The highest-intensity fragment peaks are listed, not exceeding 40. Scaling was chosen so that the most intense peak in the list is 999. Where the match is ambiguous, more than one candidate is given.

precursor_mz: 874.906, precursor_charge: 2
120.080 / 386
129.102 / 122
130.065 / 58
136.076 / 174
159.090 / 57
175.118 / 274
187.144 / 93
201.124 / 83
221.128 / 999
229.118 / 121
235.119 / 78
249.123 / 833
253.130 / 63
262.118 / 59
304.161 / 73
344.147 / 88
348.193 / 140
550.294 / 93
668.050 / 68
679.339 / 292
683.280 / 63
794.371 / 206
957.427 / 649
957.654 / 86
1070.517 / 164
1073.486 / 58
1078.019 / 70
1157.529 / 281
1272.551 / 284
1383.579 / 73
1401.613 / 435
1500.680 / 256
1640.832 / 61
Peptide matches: {"TFVEDSIYDEFVER": "99%"}
Modified residues: none | Molecular formula: C79H113N17O28 | Monoisotopic mass: 1747.7941 Da | Intensity explained: 76% | Precursor neutral mass: 1747.797 Da
Peak identities:
120.080 / 386 Imm-F
129.102 / 122 ?
130.065 / 58 ?
136.076 / 174 Imm-Y
159.090 / 57 ?
175.118 / 274 y1
187.144 / 93 ?
201.124 / 83 internal-SI
221.128 / 999 a2
229.118 / 121 internal-VE
235.119 / 78 ?
249.123 / 833 b2
253.130 / 63 ?
262.118 / 59 ?
304.161 / 73 y2
344.147 / 88 ?
348.193 / 140 b3
550.294 / 93 y4
668.050 / 68 ?
679.339 / 292 y5
683.280 / 63 ?
794.371 / 206 y6
957.427 / 649 y7
957.654 / 86 ?
1070.517 / 164 y8
1073.486 / 58 ?
1078.019 / 70 ?
1157.529 / 281 ?
1272.551 / 284 ?
1383.579 / 73 ?
1401.613 / 435 y11
1500.680 / 256 y12
1640.832 / 61 ?

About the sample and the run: Enzyme used for proteolysis: trypsin. Recorded on Q Exactive HF.